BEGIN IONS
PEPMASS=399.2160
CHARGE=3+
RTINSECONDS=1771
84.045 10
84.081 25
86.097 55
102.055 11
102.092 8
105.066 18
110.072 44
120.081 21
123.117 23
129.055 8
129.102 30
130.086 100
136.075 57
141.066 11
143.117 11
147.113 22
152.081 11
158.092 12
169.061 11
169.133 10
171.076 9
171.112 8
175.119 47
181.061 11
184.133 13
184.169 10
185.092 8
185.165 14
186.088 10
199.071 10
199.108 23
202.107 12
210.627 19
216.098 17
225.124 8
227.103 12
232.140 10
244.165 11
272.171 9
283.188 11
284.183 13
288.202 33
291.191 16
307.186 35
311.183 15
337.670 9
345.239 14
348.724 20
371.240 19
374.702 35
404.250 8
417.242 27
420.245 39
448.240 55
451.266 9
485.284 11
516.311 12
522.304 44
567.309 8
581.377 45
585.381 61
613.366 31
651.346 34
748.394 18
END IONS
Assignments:
175.119 y1
288.202 y2
451.266 y3
522.304 y4
651.346 y5
748.394 y6
374.702 y6 2+
311.183 b3
448.240 b4
337.670 b6 2+
158.092 y1-NH3
283.188 a3
420.245 a4
84.045 E-H2O immonium
86.097 L/I immonium
102.055 E immonium
110.072 H immonium
136.075 Y immonium
Candidates:
#1 (+26.02)-RGAHPEAYLR (confidence 80%)

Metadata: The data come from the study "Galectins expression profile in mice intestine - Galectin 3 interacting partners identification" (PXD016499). Taxon: Mus musculus. Experimental condition: strain: C57BL/6; material: jejunum enterocytes. For digestion, trypsin was used. Fragmentation | HCD.